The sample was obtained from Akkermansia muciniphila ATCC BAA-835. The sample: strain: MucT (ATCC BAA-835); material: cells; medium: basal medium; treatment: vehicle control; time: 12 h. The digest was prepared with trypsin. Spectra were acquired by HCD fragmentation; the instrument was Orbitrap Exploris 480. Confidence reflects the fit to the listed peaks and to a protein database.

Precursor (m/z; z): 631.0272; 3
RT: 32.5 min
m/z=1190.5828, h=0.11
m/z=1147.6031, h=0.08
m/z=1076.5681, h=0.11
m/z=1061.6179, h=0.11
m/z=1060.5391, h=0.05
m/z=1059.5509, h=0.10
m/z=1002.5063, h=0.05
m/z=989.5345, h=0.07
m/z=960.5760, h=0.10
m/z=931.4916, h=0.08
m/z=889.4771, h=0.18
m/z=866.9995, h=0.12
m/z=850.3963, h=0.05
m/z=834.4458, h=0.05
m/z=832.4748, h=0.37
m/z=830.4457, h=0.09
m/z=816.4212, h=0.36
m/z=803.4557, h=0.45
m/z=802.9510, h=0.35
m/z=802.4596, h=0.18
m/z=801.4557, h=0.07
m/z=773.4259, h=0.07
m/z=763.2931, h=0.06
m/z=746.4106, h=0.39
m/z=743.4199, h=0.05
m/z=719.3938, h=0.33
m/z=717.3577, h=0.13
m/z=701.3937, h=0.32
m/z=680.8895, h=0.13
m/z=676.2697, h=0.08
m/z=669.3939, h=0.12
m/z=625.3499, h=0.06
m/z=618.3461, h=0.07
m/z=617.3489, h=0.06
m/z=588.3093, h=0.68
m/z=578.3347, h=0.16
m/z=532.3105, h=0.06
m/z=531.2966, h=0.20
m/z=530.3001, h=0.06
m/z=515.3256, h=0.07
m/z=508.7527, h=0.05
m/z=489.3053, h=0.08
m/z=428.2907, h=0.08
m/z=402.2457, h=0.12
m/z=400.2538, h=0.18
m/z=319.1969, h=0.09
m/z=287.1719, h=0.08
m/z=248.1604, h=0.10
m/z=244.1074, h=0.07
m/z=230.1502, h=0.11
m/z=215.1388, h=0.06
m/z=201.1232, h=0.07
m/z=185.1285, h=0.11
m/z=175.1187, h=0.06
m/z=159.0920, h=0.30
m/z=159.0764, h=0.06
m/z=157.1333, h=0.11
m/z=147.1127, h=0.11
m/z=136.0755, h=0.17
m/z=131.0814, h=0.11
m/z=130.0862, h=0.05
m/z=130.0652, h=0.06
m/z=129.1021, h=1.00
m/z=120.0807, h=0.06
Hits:
1. SAKIMGEITKITEGIATK, 99%
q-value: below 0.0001
Protein: Outer membrane chaperone Skp (OmpH) (Amuc_0405, B2UND1)
Taxon: Akkermansia muciniphila
Neutral mass: 1890.060 Da
Residues whose order the peaks leave open: S1-A2, G6-E7, G14-I15
Fragment matches:
mz,ion
129.1021,y1-H2O
130.0862,y1-NH3
131.0814,a2
147.1127,y1
157.1333,internal-IA-CO
159.0764,b2
185.1285,internal-IA
215.1388,internal-IT
230.1502,y2-H2O
248.1604,y2
287.1719,b3
319.1969,y3
400.2538,b4
489.3053,y5
530.3001,b10++
531.2966,b5
578.3347,y16+++
618.3461,y6
625.3499,precursor-NH3+++
680.8895,y13++
717.3577,b7
719.3938,y7
746.4106,y14++
802.9510,y15++
803.4557,y15++ isotope
830.4457,b8
832.4748,y8
866.9995,y16++
931.4916,b9
960.5760,y9
1061.6179,y10
Probably co-isolated: KSIVSPGYGWDLGELNR [z=3] - y1 175.1187, y3 402.2457, y5 588.3093, b7 669.3939, y6 701.3937, y7 816.4212, b9 889.4771, y8 1002.5063, b11 1190.5828